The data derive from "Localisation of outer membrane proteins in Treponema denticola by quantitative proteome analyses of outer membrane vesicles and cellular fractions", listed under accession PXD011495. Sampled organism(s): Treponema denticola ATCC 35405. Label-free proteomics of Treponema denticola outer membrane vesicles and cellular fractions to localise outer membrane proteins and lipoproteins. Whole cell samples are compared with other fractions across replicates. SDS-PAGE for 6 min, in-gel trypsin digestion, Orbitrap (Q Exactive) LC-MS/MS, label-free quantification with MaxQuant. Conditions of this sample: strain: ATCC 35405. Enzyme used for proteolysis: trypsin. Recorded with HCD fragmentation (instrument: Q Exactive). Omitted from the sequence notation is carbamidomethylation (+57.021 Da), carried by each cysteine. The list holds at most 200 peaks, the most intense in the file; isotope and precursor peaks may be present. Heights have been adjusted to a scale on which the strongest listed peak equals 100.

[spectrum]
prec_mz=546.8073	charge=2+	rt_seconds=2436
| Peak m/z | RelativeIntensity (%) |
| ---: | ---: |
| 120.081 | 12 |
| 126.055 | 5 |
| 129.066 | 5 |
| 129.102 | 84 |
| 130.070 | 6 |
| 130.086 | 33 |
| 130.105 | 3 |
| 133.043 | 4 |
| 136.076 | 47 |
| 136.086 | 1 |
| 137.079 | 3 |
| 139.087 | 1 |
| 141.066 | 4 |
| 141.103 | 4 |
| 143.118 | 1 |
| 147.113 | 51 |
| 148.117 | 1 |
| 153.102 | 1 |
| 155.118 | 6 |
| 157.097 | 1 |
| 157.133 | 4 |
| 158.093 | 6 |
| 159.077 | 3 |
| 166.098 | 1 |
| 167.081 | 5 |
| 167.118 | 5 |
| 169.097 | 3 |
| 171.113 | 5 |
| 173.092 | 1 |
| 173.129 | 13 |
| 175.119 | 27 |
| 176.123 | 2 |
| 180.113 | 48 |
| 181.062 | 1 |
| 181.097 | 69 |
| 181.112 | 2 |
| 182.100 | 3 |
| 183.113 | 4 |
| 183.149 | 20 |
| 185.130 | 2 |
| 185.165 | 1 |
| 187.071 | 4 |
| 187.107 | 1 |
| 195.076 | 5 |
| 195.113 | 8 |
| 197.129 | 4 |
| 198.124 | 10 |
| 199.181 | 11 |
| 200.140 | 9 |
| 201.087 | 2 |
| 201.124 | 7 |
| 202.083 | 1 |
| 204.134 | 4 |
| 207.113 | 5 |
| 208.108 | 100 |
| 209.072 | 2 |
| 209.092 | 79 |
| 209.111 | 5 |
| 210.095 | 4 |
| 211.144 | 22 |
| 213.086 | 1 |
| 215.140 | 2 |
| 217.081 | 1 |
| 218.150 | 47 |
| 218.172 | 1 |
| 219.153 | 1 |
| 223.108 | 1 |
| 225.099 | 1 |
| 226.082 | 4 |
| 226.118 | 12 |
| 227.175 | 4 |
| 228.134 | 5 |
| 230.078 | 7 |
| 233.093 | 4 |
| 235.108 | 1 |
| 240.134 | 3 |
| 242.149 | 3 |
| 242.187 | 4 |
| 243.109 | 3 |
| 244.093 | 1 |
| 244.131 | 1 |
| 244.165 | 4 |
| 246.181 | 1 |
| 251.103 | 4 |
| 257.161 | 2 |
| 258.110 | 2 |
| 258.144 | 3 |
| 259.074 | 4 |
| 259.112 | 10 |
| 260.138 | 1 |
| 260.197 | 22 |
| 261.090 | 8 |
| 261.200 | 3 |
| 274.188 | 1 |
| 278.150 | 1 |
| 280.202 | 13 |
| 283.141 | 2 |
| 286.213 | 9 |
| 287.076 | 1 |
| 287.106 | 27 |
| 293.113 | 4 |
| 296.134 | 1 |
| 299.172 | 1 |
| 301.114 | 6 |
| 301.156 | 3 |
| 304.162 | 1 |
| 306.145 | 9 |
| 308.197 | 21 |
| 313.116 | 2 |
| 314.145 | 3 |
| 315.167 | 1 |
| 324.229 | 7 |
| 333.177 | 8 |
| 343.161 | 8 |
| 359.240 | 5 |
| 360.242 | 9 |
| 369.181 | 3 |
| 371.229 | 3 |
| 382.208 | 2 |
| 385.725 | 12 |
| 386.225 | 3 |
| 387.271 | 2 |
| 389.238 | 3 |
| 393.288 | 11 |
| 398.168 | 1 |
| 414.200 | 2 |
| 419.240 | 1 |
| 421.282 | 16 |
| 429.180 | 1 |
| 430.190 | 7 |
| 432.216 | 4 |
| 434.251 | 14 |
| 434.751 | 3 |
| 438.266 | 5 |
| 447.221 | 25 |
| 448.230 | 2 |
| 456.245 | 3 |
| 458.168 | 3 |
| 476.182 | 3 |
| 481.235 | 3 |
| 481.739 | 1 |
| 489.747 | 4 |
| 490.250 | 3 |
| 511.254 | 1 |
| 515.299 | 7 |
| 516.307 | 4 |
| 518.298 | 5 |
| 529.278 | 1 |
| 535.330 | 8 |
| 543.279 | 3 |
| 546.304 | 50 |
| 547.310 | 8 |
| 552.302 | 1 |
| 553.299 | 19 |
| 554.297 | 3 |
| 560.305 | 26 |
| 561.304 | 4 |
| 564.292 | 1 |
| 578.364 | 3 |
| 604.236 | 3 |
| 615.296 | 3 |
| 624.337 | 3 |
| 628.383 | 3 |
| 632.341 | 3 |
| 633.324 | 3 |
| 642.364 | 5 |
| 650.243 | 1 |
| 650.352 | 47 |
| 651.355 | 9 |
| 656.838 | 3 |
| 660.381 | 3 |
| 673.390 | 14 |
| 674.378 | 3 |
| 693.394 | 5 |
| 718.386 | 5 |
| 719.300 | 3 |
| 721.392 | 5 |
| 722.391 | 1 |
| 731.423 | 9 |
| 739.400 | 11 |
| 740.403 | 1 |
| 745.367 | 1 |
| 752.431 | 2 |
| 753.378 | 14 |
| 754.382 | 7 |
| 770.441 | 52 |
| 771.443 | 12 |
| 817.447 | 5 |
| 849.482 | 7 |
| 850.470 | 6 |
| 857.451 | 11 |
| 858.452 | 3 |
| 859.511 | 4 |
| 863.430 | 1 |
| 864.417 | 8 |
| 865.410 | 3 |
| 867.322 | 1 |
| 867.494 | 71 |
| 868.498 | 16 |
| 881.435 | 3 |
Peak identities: 147.113 y1 | 218.150 y2 | 333.177 y3 | 447.221 y4 | 560.305 y5 | 673.390 y6 | 770.441 y7 | 385.725 y7++ | 867.494 y8 | 434.251 y8++ | 226.118 b2 | 129.102 y1-H2O | 130.086 y1-NH3 | 200.140 y2-H2O | 201.124 y2-NH3 | 315.167 y3-H2O | 430.190 y4-NH3 | 543.279 y5-NH3 | 752.431 y7-H2O | 849.482 y8-H2O | 850.470 y8-NH3 | 208.108 b2-H2O | 209.092 b2-NH3 | 306.145 b3-NH3 | 515.299 b5-H2O | 628.383 b6-H2O | 857.451 b8-H2O | 198.124 a2 | 159.077 int(DA-CO) | 167.118 int(PP-CO) | 183.149 int(PL-CO) | 187.071 int(DA) | 195.113 int(PP) | 199.181 int(LI-CO) | 202.083 int(ND-CO) | 211.144 int(PL) | 227.175 int(LI) | 228.134 int(IN) | 230.078 int(ND) | 301.114 int(NDA) | 308.197 int(PPL) | 324.229 int(PLI) | 343.161 int(IND) | 414.200 int(INDA) | 421.282 int(PPLI) | 456.245 int(LIND) | 553.299 int(PLIND) | 624.337 int(PLINDA) | 650.352 int(PPLIND) | 130.105 y1-H2O iso1 | 148.117 y1 iso1 | 209.111 b2-H2O iso1 | 210.095 b2-NH3 iso1 | 219.153 y2 iso1 | 386.225 y7++ iso1 | 434.751 y8++ iso1 | 516.307 b5-H2O iso1 | 554.297 int(PLIND) iso1 | 561.304 y5 iso1 | 651.355 int(PPLIND) iso1 | 771.443 y7 iso1 | 858.452 b8-H2O iso1 | 868.498 y8 iso1
Potential peptides:
#1 QPPPLINDAK [0.99]
Molecular formula: C49H81N13O15
Theoretical neutral mass: 1091.5975 Da
Precursor mass error: +2.3 ppm
Intensity explained: 57%
Cleavages seen: 8 of 9
Measured neutral mass: 1091.600 Da
Order not shown by the fragments: Q1-P2